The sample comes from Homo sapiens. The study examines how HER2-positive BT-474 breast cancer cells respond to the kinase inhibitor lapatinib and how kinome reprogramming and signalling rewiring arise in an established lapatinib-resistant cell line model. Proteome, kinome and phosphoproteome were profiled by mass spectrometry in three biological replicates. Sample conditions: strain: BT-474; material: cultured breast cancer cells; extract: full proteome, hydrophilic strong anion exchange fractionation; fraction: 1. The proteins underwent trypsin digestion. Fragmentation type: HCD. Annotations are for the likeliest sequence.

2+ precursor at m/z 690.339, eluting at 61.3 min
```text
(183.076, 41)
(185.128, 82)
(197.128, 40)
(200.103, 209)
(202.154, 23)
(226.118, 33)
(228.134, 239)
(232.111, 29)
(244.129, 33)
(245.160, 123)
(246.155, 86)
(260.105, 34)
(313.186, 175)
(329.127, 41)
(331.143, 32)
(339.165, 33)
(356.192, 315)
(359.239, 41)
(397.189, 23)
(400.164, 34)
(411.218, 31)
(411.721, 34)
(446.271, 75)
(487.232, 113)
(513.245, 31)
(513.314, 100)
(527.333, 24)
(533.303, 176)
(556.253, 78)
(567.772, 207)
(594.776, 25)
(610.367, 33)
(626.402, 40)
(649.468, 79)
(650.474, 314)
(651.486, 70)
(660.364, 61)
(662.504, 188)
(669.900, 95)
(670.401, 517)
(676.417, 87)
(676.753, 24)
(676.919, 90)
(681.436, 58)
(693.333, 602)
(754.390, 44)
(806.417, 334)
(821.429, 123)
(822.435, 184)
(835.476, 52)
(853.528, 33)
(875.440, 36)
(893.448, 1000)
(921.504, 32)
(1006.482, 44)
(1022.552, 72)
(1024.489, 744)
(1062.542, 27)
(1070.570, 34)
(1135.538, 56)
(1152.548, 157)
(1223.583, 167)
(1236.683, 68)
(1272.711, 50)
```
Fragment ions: 246.155 is y2 +AR; 359.239 is y3 +L; 446.271 is y4 +S; 533.303 is y5 +S; 693.333 is y6 +C(cam); 806.417 is y7 +I; 893.448 is y8 +S; 1024.489 is y9 +M; 1152.548 is y10 +Q; 1223.583 is y11 +A; 228.134 is b2 +(carb)-LA; 356.192 is b3 +Q; 487.232 is b4 +M; 875.440 is y8-H2O; 1006.482 is y9-H2O; 567.772 is y10-H2O^2; 339.165 is b3-NH3; 556.253 is b5-H2O; 185.128 is internal-LA; 200.103 is internal-AQ; 232.111 is internal-QM-CO; 260.105 is internal-QM; 331.143 is internal-AQM
Best hit: (carb)-LAQMSIC(cam)SSLAR (confidence 99%)
Mods: carbamylation on the N-terminus and carbamidomethylation on C7; Calculated mass: 1378.6697 Da; Share of listed intensity explained: 60%; Bonds covered: 10 of 11; Protein: 3'(2'),5'-bisphosphate nucleotidase 1 (BPNT1, O95861); Order not fixed by the main ion series: A11-R12